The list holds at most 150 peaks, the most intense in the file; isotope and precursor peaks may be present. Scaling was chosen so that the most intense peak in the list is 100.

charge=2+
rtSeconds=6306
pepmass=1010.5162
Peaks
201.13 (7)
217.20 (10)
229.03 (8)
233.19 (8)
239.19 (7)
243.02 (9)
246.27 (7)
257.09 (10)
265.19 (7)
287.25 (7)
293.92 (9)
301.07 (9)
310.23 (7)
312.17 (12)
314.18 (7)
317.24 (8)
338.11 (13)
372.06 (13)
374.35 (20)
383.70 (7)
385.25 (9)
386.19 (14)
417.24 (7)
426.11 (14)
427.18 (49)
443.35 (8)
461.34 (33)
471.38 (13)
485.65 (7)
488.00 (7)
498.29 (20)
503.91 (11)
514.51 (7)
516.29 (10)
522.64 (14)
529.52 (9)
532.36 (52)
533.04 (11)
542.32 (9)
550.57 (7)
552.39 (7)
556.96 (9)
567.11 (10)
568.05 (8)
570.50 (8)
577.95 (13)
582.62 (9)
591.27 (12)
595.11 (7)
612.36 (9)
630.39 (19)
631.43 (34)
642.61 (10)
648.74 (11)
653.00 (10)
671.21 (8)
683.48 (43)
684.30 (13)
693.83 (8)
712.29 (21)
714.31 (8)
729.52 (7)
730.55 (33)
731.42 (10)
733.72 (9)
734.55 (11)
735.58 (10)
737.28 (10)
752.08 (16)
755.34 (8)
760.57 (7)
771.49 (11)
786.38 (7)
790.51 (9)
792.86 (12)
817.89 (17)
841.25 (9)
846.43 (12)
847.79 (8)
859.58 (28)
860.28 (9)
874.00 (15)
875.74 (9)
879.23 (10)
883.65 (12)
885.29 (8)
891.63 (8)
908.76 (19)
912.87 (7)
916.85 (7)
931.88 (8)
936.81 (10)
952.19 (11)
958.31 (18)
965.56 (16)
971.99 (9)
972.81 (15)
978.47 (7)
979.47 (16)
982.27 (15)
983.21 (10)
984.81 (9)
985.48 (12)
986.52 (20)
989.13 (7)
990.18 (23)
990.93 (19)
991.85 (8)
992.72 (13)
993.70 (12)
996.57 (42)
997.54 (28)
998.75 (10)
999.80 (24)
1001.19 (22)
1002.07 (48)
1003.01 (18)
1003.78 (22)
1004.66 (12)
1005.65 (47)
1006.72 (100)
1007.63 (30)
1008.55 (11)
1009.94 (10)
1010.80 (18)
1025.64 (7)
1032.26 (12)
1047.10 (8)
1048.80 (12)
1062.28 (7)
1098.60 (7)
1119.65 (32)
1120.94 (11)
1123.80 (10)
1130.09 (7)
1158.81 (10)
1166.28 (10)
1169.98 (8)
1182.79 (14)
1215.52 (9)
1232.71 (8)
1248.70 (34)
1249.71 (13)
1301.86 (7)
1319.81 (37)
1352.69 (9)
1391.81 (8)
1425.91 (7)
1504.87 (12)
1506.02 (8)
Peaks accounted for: 246.27 is y2; 317.24 is y3; 374.35 is y4; 461.34 is y5; 532.36 is y6; 631.43 is y7; 730.55 is y8; 859.58 is y9; 1006.72 is y10; 503.91 is y10^2; 1119.65 is y11; 1248.70 is y12; 1319.81 is y13; 1504.87 is y15; 217.20 is b2; 516.29 is b5; 630.39 is b6; 443.35 is y5-18; 514.51 is y6-18; 1301.86 is y13-18; 312.17 is b3-18; 427.18 is b4-18; 498.29 is b5-18; 612.36 is b6-18; 683.48 is b7-18; 755.34 is b8-17; 996.57 is b10-18; 417.24 is a4; 731.42 is y8 13C; 1007.63 is y10 13C; 1249.71 is y12 13C; 1506.02 is y15 13C
Assignment: ESLDANAAELFEVVASGAVK [99%]
Modifications: none
Molecular formula: C88H142N22O32
Precursor mass error: +0.9 ppm
Explained intensity: 35%
Bonds covered: 15 of 19
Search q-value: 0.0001
Neutral mass: 2019.018 Da
Order taken from the database: E1-S2, L3-A5, V19-K20

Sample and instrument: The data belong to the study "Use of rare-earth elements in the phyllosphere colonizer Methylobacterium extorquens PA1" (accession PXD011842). Material from Methylorubrum extorquens PA1 was analysed. The sample: strain: PA1; material: bacterial cells; setting: in planta (Arabidopsis thaliana phyllosphere). Peptides were generated by digestion with trypsin. The peptide ions were fragmented by HCD; the mass spectrometer was Orbitrap Fusion. MS2 resolution: low (0.5 m/z tolerance).